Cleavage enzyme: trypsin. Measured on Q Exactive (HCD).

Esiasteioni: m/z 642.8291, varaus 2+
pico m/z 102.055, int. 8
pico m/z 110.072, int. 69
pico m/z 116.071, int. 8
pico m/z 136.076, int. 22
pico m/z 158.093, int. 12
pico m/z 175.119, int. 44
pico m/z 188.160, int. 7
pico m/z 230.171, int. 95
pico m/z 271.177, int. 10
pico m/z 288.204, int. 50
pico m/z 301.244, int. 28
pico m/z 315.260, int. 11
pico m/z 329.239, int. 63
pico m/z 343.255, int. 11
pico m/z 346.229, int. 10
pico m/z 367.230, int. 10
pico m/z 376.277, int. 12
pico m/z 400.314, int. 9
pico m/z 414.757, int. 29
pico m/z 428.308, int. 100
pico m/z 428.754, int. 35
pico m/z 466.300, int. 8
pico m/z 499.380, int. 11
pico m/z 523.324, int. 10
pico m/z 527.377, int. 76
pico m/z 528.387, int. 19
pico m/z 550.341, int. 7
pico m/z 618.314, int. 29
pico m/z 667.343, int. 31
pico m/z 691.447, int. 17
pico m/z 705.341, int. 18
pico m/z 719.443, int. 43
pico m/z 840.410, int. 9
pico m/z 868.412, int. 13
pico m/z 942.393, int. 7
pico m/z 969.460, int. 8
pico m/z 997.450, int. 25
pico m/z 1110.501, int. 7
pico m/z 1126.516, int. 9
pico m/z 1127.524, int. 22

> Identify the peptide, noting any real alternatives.
  [+229.1629]-LC[+57.0215]DSYEIR: 99%

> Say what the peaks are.
175.119 [y1], 288.204 [y2], 667.343 [y5], 942.393 [y7], 343.255 [b1], 618.314 [b3], 705.341 [b4], 868.412 [b5], 997.450 [b6], 158.093 [y1-NH3], 271.177 [y2-NH3], 315.260 [a1], 840.410 [a5], 969.460 [a6], 102.055 [imm E], 136.076 [imm Y], 230.171 [cleaved tag]

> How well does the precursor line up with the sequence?
Using the theoretical m/z of 642.8264, one obtains an error of +4.2 ppm.

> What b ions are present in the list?
b1, b3, b4, b5 and b6.

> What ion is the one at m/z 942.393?
The ion observed at m/z 942.393 is y7. It represents the last 7 residues (CDSYEIR), charge 1+.

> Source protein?
Heterogeneous nuclear ribonucleoprotein R (HNRNPR, O43390), residues 225 to 232.